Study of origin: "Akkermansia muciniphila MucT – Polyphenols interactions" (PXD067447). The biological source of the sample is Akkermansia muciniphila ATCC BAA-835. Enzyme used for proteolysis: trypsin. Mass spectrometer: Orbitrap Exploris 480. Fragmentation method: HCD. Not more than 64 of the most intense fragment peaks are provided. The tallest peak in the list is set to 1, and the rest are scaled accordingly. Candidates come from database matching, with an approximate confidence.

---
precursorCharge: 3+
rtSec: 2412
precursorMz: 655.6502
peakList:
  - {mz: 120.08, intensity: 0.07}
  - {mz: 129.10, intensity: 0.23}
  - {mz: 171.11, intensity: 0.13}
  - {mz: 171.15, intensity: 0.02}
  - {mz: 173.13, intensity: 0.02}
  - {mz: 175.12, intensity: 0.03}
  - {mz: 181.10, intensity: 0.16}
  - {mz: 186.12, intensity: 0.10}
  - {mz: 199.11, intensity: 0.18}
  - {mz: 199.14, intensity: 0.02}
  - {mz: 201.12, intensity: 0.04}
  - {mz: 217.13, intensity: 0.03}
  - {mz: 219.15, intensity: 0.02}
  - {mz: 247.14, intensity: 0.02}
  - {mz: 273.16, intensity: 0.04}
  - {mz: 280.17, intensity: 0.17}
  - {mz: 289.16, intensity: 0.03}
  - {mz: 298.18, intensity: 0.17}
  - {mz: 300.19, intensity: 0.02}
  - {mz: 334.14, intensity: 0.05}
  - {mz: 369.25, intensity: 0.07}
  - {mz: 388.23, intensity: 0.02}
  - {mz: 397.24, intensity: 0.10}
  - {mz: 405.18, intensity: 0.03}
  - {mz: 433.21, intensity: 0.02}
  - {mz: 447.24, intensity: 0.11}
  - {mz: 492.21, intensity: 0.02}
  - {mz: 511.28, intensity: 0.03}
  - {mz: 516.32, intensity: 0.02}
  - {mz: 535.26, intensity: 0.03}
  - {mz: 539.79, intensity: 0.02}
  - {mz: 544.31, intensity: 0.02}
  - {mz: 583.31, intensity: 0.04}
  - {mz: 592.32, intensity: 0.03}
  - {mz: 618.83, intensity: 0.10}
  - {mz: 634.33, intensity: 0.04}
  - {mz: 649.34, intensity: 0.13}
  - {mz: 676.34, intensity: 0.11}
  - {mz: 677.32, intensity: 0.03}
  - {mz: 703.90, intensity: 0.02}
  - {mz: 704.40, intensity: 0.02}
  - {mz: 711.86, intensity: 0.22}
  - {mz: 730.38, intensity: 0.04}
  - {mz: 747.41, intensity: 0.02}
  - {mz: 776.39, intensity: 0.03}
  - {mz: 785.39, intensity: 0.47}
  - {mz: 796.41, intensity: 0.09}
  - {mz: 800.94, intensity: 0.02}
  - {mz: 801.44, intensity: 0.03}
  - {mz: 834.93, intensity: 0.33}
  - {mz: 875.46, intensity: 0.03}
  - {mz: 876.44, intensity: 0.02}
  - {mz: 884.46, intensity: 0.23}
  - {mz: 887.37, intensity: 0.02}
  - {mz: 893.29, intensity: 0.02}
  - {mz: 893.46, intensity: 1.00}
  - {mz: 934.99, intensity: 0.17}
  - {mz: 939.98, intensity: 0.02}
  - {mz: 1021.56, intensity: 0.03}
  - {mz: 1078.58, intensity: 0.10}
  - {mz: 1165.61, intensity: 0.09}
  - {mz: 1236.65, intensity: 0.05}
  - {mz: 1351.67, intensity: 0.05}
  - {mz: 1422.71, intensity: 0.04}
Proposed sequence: M(ox)NHPYLDPSFLVSWSR (confidence 90%)
Calculated monoisotopic mass: 1963.9251 Da | Precursor error: +1.9 ppm | Bond coverage: 5 of 15 | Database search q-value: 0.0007 | From protein: oligopeptidase A (Amuc_2167, B2UPU6) | Protein's organism: Akkermansia muciniphila | Measured neutral mass: 1963.929 Da
Peaks accounted for:
175.12	y1
535.26	y4
634.33	y5
747.41	y6
1078.58	y9
539.79	y9²⁺
887.37	b7
730.38	y6-NH3
120.08	imm. F